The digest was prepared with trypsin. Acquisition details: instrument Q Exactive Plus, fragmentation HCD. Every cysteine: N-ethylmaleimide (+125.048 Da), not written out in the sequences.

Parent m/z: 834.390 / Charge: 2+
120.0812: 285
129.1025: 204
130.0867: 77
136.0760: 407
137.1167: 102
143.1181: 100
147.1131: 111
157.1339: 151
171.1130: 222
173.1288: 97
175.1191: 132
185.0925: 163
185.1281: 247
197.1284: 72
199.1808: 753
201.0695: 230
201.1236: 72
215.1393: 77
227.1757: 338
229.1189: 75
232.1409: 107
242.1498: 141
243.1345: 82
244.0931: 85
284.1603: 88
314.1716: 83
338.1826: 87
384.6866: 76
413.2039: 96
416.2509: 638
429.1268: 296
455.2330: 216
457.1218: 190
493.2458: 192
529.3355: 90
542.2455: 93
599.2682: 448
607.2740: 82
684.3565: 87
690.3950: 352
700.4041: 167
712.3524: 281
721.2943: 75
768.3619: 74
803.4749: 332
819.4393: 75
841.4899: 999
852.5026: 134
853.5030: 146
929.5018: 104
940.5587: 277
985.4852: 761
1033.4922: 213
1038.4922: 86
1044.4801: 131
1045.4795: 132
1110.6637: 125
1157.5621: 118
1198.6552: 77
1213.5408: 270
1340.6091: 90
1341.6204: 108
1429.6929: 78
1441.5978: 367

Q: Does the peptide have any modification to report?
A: Modifications to report: none.

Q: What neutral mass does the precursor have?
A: Neutral mass: 1666.765 Da; formula: (m/z − 1.00728) × 2.

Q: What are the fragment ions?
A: y_1 +K 147.1131; y_4 +PAT 416.2509; y_5 +I 529.3355; y_9 985.4852; y_9^2 493.2458; y_10 +C 1213.5408; y_10^2 607.2740; y_11 +C 1441.5978; b_2 +LI 227.1757; b_3 +C 455.2330; y_1-18 129.1025; y_1-17 130.0867; y_6-17^2 314.1716; a_2 199.1808

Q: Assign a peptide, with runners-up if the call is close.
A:
#1 LICCPEDDIPATK (confidence 0.99)

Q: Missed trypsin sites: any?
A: Missed cleavages: none.

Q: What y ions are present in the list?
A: y1, y4, y5, y9, y10 and y11.